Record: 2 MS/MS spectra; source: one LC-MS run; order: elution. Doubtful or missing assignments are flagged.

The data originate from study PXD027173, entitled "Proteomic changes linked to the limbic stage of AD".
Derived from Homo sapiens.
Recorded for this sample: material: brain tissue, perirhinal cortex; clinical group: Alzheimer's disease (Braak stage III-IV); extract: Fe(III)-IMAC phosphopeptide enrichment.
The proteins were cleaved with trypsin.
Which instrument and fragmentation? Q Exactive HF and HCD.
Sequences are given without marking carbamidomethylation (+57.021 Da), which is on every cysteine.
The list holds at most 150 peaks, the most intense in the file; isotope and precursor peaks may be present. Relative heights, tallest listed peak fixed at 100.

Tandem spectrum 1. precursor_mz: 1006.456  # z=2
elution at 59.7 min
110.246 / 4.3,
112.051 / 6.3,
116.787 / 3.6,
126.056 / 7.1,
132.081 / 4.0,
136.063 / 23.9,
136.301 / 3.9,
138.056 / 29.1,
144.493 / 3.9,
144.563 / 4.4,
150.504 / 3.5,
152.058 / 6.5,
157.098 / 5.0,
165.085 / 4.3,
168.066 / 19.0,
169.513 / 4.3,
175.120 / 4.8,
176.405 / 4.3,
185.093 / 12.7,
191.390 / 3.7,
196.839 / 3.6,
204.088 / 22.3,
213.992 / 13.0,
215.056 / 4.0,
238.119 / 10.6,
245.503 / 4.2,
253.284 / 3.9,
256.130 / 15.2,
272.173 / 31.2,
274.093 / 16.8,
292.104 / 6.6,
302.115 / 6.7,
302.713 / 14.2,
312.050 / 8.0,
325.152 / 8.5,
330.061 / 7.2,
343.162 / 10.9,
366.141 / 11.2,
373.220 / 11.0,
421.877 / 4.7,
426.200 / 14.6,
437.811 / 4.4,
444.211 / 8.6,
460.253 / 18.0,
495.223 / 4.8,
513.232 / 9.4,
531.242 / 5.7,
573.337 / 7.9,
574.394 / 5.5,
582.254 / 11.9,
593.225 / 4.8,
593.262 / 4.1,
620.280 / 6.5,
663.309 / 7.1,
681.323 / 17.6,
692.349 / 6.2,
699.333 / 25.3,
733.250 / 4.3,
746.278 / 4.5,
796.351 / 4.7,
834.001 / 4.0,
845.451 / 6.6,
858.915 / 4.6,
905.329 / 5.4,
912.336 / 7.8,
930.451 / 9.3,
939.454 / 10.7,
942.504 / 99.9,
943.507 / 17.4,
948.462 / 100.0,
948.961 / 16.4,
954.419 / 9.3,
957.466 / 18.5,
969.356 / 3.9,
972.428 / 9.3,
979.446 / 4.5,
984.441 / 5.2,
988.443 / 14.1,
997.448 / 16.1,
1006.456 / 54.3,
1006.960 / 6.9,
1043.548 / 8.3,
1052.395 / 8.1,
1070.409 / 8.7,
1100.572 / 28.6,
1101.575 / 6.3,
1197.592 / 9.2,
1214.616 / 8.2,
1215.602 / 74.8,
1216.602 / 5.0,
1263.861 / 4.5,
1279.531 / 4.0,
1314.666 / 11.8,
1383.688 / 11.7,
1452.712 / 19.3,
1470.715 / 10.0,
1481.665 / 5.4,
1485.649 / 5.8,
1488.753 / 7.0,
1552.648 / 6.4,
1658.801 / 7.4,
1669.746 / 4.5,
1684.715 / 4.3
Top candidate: SPASTSS[Phospho]VN[Deamidated]GTPGSQLSTPR
Match confidence: 0.90
Explained intensity: 54%
Fragment ions: 942.50 y9+, 1215.60 y12+, 1006.46 precursor++, 272.17 y2+, 1100.57 y11+, 699.33 b8-H3PO4+, 957.47 precursor-H3PO4++, 460.25 y4+, 943.51 y9+ isotope, 997.45 precursor-H2O++, 256.13 b3+, 426.20 b5-H2O+, 185.09 b2+, 1314.67 y13+, 1383.69 y14-H3PO4+, 373.22 y3+, 343.16 b4+, 238.12 b3-H2O+, 1470.72 y15-H3PO4+, 513.23 b6-H2O+, 972.43 b11-H3PO4+, 954.42 y19-NH3++, 1197.59 y12-H2O+, 1070.41 b11+, 444.21 b5+, 325.15 b4-H2O+, 1043.55 y10+, 1052.40 b11-H2O+, 573.34 y5+, 912.34 b9+, 1658.80 y17-H3PO4+, 1006.96 precursor++ isotope, 845.45 y8+, 1552.65 b16+, 1101.58 y11+ isotope, 692.35 y14-H3PO4++, 531.24 b6+, 1481.67 y14+, 157.10 a2+, 1216.60 y12+ isotope, 175.12 y1+, 1669.75 y16+, 969.36 b10+

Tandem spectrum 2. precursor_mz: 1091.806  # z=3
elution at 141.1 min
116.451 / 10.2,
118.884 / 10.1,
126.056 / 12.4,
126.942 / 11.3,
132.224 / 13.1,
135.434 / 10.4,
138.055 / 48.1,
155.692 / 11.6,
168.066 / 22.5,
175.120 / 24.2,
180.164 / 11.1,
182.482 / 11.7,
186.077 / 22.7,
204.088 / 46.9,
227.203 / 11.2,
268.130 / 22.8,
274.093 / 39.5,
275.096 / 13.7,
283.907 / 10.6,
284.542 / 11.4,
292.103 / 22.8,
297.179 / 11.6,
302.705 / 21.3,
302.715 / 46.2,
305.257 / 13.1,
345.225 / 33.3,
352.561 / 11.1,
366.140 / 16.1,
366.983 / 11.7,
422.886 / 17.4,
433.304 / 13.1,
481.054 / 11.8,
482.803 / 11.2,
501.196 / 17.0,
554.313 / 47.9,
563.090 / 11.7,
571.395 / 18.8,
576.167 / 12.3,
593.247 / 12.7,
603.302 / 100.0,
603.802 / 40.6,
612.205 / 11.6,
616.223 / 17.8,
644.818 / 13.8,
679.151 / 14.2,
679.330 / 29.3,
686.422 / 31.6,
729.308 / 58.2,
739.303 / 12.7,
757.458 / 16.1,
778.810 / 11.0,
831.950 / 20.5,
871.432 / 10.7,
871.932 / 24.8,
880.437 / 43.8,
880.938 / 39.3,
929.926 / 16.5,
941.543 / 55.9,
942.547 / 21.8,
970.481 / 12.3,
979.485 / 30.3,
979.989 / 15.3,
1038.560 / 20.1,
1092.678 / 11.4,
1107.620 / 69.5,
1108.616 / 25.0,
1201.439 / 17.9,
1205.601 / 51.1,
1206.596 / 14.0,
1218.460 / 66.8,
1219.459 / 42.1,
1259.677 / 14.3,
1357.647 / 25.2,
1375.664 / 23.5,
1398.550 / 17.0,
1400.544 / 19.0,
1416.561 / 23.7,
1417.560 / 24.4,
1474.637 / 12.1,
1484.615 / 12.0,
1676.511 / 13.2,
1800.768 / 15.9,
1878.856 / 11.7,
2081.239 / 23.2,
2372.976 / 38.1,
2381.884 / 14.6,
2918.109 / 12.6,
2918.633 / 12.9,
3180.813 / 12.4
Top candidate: DPSSNDIN[Deamidated]GGMEPT[Phospho]PSTVSTPS[Phospho]PSADLLGLR
Match confidence: 0.65
Close rivals: DPSSNDINGGMEPTPSTVST[Phospho]PS[Phospho]PSADLLGLR via the M+1 peak, probability 0.20
Fragment ions (best match): 603.30 y11++, 1107.62 y11-H3PO4+, 1218.46 b12+, 729.31 b7+, 941.54 y9+, 1205.60 y11+, 554.31 y11-H3PO4++, 880.44 y17-H2O++, 1219.46 b12+ isotope, 603.80 y11++ isotope, 880.94 y17-H2O++ isotope, 345.23 y3+, 686.42 y6+, 979.49 y19-H3PO4++, 1108.62 y11-H3PO4+ isotope, 175.12 y1+, 1375.66 y13-H2O+, 942.55 y9+ isotope, 571.40 y5+, 1201.44 b12-NH3+, 616.22 b6+, 501.20 b5+, 1398.55 b14-H3PO4+, 757.46 y7+, 979.99 y19-H3PO4++ isotope, 1206.60 y11+ isotope, 644.82 y12-H2O++